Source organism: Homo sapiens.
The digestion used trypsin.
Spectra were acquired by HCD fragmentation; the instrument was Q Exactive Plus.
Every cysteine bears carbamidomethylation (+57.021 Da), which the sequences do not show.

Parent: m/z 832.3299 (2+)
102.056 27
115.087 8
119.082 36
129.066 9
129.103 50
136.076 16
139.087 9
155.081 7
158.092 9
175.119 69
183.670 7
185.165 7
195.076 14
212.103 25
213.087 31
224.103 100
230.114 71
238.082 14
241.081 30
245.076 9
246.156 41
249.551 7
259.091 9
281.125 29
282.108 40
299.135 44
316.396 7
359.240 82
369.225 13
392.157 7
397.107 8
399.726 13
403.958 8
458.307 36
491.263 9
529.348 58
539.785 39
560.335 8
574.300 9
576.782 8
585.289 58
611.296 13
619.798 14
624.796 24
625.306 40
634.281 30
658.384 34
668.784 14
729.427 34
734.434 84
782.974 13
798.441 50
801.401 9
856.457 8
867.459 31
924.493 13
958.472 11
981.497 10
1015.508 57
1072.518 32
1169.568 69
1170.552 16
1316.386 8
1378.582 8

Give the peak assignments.
102.056 (imm(E)) | 155.081 (int. PG) | 158.092 (y1-NH3) | 175.119 (y1) | 212.103 (b2-H2O) | 213.087 (b2-NH3) | 230.114 (b2) | 246.156 (y2) | 299.135 (b3-H3PO4) | 359.240 (y3) | 397.107 (b3) | 399.726 (y8-H3PO4++) | 458.307 (y4) | 529.348 (y5) | 585.289 (y12-H3PO4++) | 634.281 (y12++) | 658.384 (y6) | 668.784 (y13-H3PO4++) | 729.427 (y7) | 798.441 (y8-H3PO4) | 958.472 (y9-H3PO4) | 1015.508 (y10-H3PO4) | 1072.518 (y11-H3PO4) | 1169.568 (y12-H3PO4)

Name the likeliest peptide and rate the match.
TQS[+79.9663]PGGCS[+79.9663]AEAVLAR
Confidence in the match: 99%
Competing matches: none found